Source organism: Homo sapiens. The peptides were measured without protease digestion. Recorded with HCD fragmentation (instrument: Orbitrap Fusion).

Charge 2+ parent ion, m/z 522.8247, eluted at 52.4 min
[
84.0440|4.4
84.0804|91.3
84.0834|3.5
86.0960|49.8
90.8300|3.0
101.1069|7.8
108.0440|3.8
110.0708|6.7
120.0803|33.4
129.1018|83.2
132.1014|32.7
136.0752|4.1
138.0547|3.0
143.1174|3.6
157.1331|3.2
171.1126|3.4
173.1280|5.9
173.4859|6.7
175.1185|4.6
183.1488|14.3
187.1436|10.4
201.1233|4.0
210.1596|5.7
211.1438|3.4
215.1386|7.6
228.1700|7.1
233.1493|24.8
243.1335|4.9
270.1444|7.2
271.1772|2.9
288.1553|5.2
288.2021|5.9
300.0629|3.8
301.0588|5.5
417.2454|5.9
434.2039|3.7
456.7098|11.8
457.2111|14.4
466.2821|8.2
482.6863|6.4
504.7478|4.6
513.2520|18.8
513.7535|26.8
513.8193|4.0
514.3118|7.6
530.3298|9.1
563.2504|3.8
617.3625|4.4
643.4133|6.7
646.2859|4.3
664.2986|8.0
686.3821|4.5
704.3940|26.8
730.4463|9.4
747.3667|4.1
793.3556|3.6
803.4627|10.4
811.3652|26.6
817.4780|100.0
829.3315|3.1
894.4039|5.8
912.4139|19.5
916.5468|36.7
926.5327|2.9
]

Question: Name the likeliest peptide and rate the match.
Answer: {"KVSSLIERI": "99%"}

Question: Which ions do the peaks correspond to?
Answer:
| m/z | ion |
|---|---|
| 132.1014 | y1 |
| 288.2021 | y2 |
| 417.2454 | y3 |
| 530.3298 | y4 |
| 643.4133 | y5 |
| 730.4463 | y6 |
| 817.4780 | y7 |
| 916.5468 | y8 |
| 228.1700 | b2 |
| 271.1772 | y2-NH3 |
| 210.1596 | b2-H2O |
| 211.1438 | b2-NH3 |
| 101.1069 | a1 |
| 513.8193 | parent-H2O++ |
| 514.3118 | parent-NH3++ |
| 270.1444 | internal SSL-H2O |
| 288.1553 | internal SSL |
| 84.0440 | imm E-H2O |
| 84.0804 | imm K-NH3 |
| 86.0960 | imm L/I |

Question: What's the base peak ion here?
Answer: m/z 817.4780 is due to y7, that is, the last 7 residues (SSLIERI), charge 1+.

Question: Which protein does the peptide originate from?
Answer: Protein disulfide-isomerase A5 (PDIA5, Q14554), residues 25 to 33.

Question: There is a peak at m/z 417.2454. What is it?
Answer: m/z: 417.2454 | Ion: y3 | Description: the last 3 residues (ERI), charge 1+

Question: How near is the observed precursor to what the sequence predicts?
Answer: With a calculated m/z of 522.8242, the error comes to +0.9 ppm.